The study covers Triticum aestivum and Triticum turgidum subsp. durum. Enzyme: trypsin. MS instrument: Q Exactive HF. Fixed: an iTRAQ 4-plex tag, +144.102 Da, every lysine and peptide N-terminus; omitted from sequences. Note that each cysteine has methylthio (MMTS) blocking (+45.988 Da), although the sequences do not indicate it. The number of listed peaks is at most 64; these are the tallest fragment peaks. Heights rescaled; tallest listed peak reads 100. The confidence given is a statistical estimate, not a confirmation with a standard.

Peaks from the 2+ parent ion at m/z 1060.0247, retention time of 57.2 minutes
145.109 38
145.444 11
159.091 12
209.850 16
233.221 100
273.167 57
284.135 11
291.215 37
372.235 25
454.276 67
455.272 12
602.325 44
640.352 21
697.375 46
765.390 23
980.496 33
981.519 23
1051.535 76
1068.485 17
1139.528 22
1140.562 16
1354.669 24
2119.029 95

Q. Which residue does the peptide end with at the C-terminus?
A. K, lysine.

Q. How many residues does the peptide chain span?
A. It contains 15 residues.

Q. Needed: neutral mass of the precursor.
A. The value is 2118.035 Da, the product of (m/z − 1.00728) and 2.

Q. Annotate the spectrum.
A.
- 291.215: y1 +K
- 454.276: y2 +Y
- 640.352: y3 +W
- 697.375: y4 +G
- 980.496: y6 +PW
- 1051.535: y7 +A
- 1354.669: y10 +TSD
- 273.167: b1 +Q
- 372.235: b2 +V
- 602.325: b4 +TE
- 765.390: b5 +Y
- 1068.485: b8 +TSD
- 1139.528: b9 +A
- 455.272: b3-H2O
- 2119.029: p
- 159.091: Imm-W
- 145.109: cleaved tag

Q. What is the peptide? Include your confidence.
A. QVTEYTSDAPWGWYK (0.99)

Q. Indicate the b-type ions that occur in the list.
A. b1, b2, b4, b5, b8 and b9.